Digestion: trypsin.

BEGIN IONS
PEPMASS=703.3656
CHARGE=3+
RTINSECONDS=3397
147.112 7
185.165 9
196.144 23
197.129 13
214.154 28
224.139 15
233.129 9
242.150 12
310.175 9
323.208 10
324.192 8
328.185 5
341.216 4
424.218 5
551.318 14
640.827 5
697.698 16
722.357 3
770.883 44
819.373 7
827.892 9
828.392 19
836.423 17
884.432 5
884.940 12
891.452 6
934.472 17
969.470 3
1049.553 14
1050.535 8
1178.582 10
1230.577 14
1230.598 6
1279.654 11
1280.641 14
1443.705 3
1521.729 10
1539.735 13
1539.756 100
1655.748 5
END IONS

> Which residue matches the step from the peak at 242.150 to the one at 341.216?
Gap of 99.066 observed, consistent with residue mass 99.068 for valine (V).

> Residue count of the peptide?
Residue count: 18.

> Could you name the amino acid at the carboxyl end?
K, lysine.

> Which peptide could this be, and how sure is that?
* QIVIDPYTEGRPPAFNYK [confident, 99%]

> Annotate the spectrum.
147.112: y1
214.154: a2
224.139: b2-H2O
242.150: b2
310.175: y2
323.208: b3-H2O
324.192: b3-NH3
328.185: int(VID)
341.216: b3
424.218: y3
551.318: b5-H2O
697.698: parent-NH3+++
722.357: y6-NH3
819.373: y14-NH3++
827.892: y14++
836.423: y7
884.432: y15++
891.452: b16-NH3++
1049.553: y9
1178.582: y10
1279.654: y11
1521.729: y13-H2O
1539.756: y13

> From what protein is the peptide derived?
Flavin reductase like domain-containing protein (SMACR_05303, A0A8S8ZZ50), residues 88 to 105.